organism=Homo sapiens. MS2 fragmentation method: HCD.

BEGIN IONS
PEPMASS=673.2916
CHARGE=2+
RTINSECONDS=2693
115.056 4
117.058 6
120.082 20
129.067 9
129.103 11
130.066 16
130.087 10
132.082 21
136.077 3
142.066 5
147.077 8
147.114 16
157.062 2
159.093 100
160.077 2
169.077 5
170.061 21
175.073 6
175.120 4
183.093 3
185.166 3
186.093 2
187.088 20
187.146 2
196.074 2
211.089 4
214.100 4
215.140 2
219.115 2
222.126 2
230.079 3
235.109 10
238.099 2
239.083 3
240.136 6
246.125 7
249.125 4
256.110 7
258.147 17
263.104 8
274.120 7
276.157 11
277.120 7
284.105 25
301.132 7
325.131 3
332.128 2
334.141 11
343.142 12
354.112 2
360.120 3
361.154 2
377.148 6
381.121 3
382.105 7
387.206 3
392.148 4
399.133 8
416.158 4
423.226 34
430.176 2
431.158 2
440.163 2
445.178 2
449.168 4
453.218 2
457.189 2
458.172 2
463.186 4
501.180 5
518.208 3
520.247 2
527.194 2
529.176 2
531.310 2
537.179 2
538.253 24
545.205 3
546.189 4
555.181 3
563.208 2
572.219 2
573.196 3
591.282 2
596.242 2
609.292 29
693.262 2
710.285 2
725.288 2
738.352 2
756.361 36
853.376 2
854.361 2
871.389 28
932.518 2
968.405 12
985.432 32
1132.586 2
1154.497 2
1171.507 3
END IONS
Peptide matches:
* SSWNDFADFEK [firm, 99%]
Mass error: +4.8 ppm | Bond coverage: 9 of 10 | Measured neutral mass: 1344.569 Da | Order not fixed by the main ion series: none
Assignments: 159.093 -> Imm-W; 756.361 -> y6; 423.226 -> y3; 985.432 -> y8; 609.292 -> y5; 871.389 -> y7; 538.253 -> y4; 120.082 -> Imm-F; 258.147 -> y2-H2O; 147.114 -> y1; 968.405 -> y8-NH3; 343.142 -> b3-H2O; 129.103 -> y1-H2O; 334.141 -> int DFA; 276.157 -> y2; 235.109 -> int DF-CO; 130.087 -> y1-NH3; 263.104 -> int DF; 147.077 -> a2; 256.110 -> int SW-H2O; 246.125 -> int SW-CO; 274.120 -> int SW; 301.132 -> int WN; 277.120 -> int FE; 175.073 -> b2; 377.148 -> int NDF; 392.148 -> int DFE; 416.158 -> int WND; 449.168 -> int DFAD; 249.125 -> int FE-CO; 463.186 -> int ADFE; 1171.507 -> y9; 573.196 -> b5-NH3; 230.079 -> int ND; 157.062 -> b2-H2O; 520.247 -> y4-H2O; 854.361 -> y7-NH3; 458.172 -> b4-NH3; 361.154 -> b3; 572.219 -> b5-H2O; 591.282 -> y5-H2O; 219.115 -> int FA; 853.376 -> y7-H2O; 738.352 -> y6-H2O; 457.189 -> b4-H2O; 1154.497 -> y9-NH3